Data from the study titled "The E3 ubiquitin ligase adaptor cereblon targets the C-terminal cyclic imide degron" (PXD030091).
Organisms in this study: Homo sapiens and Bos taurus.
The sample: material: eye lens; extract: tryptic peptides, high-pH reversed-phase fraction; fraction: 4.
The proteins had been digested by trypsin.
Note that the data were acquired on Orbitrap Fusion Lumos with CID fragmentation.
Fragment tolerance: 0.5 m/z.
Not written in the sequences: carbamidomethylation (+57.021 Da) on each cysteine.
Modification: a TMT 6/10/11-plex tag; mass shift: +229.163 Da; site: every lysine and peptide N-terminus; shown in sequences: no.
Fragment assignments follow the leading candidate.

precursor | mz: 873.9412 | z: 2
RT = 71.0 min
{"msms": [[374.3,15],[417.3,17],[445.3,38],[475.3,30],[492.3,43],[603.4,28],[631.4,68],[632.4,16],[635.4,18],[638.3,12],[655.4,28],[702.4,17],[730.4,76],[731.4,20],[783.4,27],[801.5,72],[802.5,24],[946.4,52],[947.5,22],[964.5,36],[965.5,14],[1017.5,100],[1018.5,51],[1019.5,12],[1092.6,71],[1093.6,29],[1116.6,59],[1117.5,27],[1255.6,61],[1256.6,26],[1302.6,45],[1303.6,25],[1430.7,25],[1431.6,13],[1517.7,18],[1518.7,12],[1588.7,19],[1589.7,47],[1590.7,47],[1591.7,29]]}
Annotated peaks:
492.3  y(4)
655.4  y(5) +Y
783.4  y(6) +Q
946.4  y(7) +Y
1017.5  y(8) +A
1116.6  y(9) +V
1302.6  y(10) +W
1430.7  y(12) +GA
374.3  b(2) +SG
445.3  b(3) +A
631.4  b(4) +W
730.4  b(5) +V
801.5  b(6) +A
964.5  b(7) +Y
1092.6  b(8) +Q
1255.6  b(9) +Y
475.3  y(4)-NH3
638.3  y(5)-NH3
417.3  a(3)
603.4  a(4)
702.4  a(5)
632.4  b(4) isotope
731.4  b(5) isotope
802.5  b(6) isotope
947.5  y(7) isotope
965.5  b(7) isotope
1018.5  y(8) isotope
1093.6  b(8) isotope
1117.5  y(9) isotope
1256.6  b(9) isotope
1303.6  y(10) isotope
1431.6  y(12) isotope
Top candidate: SGAWVAYQYPGYR
Confidence in the match: near certain, 99%
Competing matches: nothing close
Modified residues: only the fixed ones; Elemental formula: C80[13C]4H116N19[15N]O21; Monoisotopic mass: 1745.8728 Da; Explained intensity: 85%; Bond coverage: 9 of 12; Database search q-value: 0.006